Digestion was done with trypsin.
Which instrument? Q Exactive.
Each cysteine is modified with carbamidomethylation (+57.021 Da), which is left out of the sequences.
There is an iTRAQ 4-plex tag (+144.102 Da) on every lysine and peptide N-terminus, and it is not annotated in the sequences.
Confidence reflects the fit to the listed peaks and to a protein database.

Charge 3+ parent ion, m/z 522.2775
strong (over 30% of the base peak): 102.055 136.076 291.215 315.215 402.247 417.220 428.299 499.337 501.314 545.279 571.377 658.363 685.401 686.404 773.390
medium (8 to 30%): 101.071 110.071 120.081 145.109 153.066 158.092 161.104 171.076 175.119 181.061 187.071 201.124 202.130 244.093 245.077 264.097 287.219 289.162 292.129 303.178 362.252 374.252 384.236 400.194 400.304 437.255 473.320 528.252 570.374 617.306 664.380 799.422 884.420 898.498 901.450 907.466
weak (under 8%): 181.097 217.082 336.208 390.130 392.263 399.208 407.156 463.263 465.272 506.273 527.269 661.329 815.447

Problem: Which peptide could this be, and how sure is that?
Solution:
#1 ASVVYQDLQQGGR, probability 0.99

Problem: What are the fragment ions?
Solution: Imm-Q 101.07, Imm-Y 136.08, cleaved tag 145.11, y1-NH3 158.09, y1 175.12, int QD 244.09, y3 289.16, int YQ 292.13, b2 303.18, a3 374.25, b3-H2O 384.24, y4-H2O 399.21, y4-NH3 400.19, b3 402.25, int YQD 407.16, y4 417.22, a4 473.32, b4 501.31, y5-NH3 528.25, y5 545.28, y6 658.36, b5 664.38, y7 773.39, y8-NH3 884.42, y8 901.45, b7 907.47

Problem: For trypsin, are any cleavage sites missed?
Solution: None were missed.

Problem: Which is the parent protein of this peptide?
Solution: Lysophospholipase-like protein 1 (Lyplal1, Q3UFF7), residues 155 to 167.